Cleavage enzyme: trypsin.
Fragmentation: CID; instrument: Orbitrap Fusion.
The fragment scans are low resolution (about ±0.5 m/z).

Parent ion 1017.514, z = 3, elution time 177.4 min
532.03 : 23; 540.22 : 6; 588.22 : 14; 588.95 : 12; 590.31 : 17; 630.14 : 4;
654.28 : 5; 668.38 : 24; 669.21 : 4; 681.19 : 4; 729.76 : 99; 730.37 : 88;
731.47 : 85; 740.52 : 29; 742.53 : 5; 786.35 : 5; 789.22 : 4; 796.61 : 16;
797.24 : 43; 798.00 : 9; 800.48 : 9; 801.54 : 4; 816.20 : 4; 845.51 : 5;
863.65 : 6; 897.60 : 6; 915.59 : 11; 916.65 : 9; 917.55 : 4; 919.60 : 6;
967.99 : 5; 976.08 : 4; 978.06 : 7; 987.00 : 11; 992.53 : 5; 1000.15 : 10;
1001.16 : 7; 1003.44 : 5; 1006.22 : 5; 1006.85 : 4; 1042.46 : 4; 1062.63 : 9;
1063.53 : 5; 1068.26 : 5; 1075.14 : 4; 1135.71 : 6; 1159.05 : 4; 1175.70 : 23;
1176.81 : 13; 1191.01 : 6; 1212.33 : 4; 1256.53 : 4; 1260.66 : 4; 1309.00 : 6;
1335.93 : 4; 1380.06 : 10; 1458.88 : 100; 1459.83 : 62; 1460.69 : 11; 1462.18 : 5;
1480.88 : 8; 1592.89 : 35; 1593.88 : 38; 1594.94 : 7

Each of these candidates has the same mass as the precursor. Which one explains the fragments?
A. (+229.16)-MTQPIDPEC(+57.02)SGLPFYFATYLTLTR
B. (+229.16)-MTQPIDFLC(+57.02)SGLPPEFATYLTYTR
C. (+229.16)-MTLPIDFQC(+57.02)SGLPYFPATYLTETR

B

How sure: 99%
Peak labels: y12 = 1458.88, y12^2 = 729.76, y12 M+1 = 1459.83, b12^2 = 797.24, b12 M+1 = 1593.88, b12 = 1592.89, b11^2 = 740.52, b9^2 = 668.38, b8 = 1175.70, b7^2 = 532.03, b3 = 590.31, b8 M+1 = 1176.81, b6 = 915.59, b5 = 800.48, b7 = 1062.63, y9 = 1135.71, b6-H2O = 897.60, y4 = 540.22, b13^2 = 845.51, b7 M+1 = 1063.53, b5 M+1 = 801.54